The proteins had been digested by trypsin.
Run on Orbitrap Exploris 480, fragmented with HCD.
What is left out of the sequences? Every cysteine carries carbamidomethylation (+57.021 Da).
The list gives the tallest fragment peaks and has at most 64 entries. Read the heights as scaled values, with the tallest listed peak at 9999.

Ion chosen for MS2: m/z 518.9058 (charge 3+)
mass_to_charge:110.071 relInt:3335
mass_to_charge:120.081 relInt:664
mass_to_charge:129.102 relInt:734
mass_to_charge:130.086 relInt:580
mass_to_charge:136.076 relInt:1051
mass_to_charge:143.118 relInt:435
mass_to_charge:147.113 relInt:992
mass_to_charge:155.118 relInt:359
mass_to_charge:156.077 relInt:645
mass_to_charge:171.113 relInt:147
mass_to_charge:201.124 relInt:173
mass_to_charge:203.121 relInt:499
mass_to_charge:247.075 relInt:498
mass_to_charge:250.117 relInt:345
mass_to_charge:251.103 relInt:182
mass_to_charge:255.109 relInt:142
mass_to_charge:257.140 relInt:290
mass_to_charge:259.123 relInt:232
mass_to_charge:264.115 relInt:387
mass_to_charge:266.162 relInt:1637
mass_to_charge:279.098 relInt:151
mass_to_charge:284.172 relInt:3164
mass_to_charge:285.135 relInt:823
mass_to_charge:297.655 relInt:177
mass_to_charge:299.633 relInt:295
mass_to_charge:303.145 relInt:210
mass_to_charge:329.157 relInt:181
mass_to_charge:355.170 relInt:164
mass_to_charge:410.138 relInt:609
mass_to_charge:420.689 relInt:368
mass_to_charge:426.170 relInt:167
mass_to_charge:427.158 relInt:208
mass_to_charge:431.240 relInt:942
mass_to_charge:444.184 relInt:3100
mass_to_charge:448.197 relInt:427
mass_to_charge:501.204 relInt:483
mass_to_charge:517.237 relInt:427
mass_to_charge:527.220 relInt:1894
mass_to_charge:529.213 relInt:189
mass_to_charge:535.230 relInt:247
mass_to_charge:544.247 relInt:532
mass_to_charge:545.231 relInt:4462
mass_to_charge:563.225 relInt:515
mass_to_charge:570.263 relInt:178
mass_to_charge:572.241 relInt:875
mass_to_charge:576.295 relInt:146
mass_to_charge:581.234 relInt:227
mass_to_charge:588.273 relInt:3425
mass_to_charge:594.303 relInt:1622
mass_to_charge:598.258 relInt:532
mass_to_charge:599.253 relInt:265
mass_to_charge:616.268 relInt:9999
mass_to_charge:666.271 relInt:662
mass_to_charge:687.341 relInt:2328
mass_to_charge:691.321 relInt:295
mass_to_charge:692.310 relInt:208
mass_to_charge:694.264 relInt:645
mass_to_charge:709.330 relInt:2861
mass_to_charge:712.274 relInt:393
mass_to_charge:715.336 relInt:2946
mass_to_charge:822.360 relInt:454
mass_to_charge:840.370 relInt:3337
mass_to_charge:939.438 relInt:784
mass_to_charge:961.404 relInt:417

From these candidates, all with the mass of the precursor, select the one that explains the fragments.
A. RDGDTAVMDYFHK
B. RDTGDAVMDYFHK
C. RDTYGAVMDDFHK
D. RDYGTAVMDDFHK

The answer is RDGDTAVMDYFHK, option A.

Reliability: confident
Fragment matches: 616.27 (b6), 545.23 (b5), 588.27 (a6), 840.37 (y6), 110.07 (immonium H), 284.17 (y2), 444.18 (b4), 715.34 (b7), 709.33 (y5), 687.34 (a7), 527.22 (b5-H2O), 266.16 (y2-H2O), 594.30 (y4), 136.08 (immonium Y), 147.11 (y1), 431.24 (y3), 285.14 (int(FH)), 939.44 (y7), 129.10 (y1-H2O), 120.08 (immonium F), 156.08 (b3-H2O^2), 410.14 (int(MDY)), 130.09 (y1-NH3), 598.26 (b6-H2O), 563.23 (int(DYFH)), 247.08 (int(MD)), 822.36 (y6-H2O), 143.12 (int(AV-CO)), 517.24 (a5), 448.20 (int(YFH)), 961.40 (b9), 264.12 (b5-H2O^2), 420.69 (y6^2), 299.63 (b6-H2O^2), 691.32 (y5-H2O), 257.14 (int(FH-CO)), 427.16 (b4-NH3), 692.31 (y5-NH3), 251.10 (int(DY-CO)), 329.16 (b3), 297.66 (y4^2), 426.17 (b4-H2O), 355.17 (y5^2), 279.10 (int(DY)), 171.11 (int(AV)), 576.30 (y4-H2O), 255.11 (b2-NH3)